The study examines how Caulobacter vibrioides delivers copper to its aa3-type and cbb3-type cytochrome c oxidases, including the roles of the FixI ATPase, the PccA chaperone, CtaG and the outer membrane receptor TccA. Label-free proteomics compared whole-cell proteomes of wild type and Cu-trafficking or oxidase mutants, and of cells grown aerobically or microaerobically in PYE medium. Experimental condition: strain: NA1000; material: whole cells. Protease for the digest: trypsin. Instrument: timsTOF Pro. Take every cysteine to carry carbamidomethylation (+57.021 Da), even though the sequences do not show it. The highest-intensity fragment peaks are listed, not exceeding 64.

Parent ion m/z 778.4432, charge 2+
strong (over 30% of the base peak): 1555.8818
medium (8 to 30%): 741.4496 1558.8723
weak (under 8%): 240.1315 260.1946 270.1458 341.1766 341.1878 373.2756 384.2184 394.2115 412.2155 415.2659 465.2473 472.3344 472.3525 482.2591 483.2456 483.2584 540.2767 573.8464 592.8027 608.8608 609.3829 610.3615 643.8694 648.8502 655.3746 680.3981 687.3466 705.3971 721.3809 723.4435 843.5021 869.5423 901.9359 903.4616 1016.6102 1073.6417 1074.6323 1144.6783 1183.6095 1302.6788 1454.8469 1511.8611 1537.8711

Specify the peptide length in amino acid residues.
Residues: 16.

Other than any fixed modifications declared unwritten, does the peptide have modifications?
No, none to report.

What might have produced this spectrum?
  TPAAAAGFKPGDVILK, 99%

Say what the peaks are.
y2: 260.1946
y3: 373.2756
y4: 472.3525
y7: 741.4496
y8: 869.5423
y9: 1016.6102
y10: 1073.6417
y11: 1144.6783
y13++: 643.8694
y15: 1454.8469
b3: 270.1458
b4: 341.1766
b5: 412.2155
b6: 483.2584
b7: 540.2767
b8: 687.3466
b13: 1183.6095
b14++: 648.8502
b15++: 705.3971
y7-H2O: 723.4435
b5-H2O: 394.2115
b6-H2O: 465.2473
p: 1555.8818
internal-PGDVI: 482.2591